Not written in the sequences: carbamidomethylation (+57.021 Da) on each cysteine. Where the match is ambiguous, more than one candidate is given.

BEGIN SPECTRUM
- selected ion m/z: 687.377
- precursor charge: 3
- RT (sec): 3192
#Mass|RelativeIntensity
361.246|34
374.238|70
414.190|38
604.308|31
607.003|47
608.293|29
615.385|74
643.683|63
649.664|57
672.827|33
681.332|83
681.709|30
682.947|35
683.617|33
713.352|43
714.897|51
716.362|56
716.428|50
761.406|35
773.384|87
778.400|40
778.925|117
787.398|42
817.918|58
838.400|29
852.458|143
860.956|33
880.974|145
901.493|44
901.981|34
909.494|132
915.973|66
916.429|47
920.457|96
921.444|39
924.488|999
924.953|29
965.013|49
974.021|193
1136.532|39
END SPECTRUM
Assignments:
374.238	y3 +VQK
615.385	y5 +QL
716.428	y6 +T
714.897	y12(2+)
778.925	y13(2+) +Q
852.458	y14(2+) +F
880.974	y15(2+) +G
924.488	y16(2+) +S
974.021	y17(2+) +V
787.398	b14(2+)
915.973	y16-NH3(2+)
965.013	y17-H2O(2+)
778.400	b14-H2O(2+)
681.709	precursor-NH3(3+)
Call: IVSGFQALRDEQTQLVQK
Posterior probability: 99%
Alternatives: none
Elemental formula: C90H150N26O29; Monoisotopic mass: 2059.1062 Da; Bond coverage: 10 of 17; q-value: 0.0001; Observed mass: 2059.109 Da; Residues the ladder does not order: A7-Q12, V16-K18

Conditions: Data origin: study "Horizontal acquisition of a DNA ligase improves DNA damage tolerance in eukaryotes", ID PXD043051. Sampled organism(s): Adineta vaga. The sample: material: whole animal soluble protein extract. The digesting enzyme was trypsin. Instrument used: timsTOF Pro.